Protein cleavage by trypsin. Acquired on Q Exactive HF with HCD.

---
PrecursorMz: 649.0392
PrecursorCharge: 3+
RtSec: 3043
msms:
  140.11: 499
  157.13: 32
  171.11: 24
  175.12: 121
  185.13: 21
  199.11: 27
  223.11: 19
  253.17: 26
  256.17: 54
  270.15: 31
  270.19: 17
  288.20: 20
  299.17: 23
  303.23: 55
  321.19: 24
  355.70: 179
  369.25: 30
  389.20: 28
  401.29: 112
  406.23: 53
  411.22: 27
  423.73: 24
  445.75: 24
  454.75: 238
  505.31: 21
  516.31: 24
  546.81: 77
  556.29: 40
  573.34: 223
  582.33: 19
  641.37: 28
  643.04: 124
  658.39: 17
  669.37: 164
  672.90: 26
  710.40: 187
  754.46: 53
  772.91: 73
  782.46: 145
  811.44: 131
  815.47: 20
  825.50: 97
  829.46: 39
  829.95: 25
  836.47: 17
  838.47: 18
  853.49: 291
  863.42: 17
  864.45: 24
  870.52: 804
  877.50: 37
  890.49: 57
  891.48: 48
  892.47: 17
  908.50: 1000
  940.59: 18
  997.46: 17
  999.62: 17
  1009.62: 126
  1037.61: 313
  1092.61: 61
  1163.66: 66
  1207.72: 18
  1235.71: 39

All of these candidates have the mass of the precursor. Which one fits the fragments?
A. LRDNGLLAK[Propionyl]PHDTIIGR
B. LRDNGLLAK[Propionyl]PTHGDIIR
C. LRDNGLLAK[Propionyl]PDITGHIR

Best fit: B

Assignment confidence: 90%
Fragment matches: int LA-28 (157.13), int GL (171.11), y1 (175.12), int LA (185.13), int PT (199.11), b2-17 (253.17), int AK[Propionyl] (256.17), b2 (270.19), y2 (288.20), y6(2+) (355.70), int LAK[Propionyl] (369.25), y3 (401.29), y7(2+) (406.23), y8-18(2+) (445.75), y8(2+) (454.75), y4 (516.31), y9(2+) (546.81), b5 (556.29), y5 (573.34), y10(2+) (582.33), a6 (641.37), precursor-18(3+) (643.04), b6 (669.37), y6 (710.40), a7 (754.46), b14(2+) (772.91), b7 (782.46), y7 (811.44), a8 (825.50), b15(2+) (829.46), y15-17(2+) (829.95), b8-17 (836.47), y15(2+) (838.47), b8 (853.49), y8-18 (890.49), y8 (908.50), a9 (1009.62), b9 (1037.61), y9 (1092.61), y10 (1163.66), a11 (1207.72), b11 (1235.71)